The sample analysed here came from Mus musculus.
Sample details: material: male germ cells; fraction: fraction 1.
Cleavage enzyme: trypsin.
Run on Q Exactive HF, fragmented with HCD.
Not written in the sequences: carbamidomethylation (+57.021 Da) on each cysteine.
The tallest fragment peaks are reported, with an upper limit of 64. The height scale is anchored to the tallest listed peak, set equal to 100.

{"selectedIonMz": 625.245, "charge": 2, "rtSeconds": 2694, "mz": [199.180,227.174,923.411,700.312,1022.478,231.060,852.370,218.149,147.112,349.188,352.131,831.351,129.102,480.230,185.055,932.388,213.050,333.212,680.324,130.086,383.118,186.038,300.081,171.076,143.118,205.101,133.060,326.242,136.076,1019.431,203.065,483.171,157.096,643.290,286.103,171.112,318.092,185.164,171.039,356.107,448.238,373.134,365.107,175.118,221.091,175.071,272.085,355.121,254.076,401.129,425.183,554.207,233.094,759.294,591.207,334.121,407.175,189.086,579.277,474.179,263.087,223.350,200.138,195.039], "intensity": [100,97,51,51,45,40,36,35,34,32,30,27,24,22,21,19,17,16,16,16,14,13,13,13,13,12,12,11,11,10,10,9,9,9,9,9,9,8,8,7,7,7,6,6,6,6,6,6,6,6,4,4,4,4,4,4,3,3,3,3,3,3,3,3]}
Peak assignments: 147.112 = y1 +K | 218.149 = y2 +A | 349.188 = y3 +M | 480.230 = y4 +M | 643.290 = y5 +Y | 700.312 = y6 +G | 831.351 = y7 +M | 1019.431 = y9 +ST | 231.060 = b2 +DN[Deamidated] | 318.092 = b3 +S | 129.102 = y1-H2O | 130.086 = y1-NH3 | 200.138 = y2-H2O | 213.050 = b2-H2O | 300.081 = b3-H2O | 401.129 = b4-H2O | 203.065 = a2 | 334.121 = int(MMA) | 352.131 = int(MGY) | 483.171 = int(MGYM) | 136.076 = Imm-Y
Peptide candidates:
- DN[Deamidated]STMGYMMAK (prob. 99%)
Elemental formula: C50H80N12O19S3
Monoisotopic mass: 1248.4825 Da
Matched intensity: 39%
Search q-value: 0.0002
Taxon: Mus musculus
Observed mass: 1248.475 Da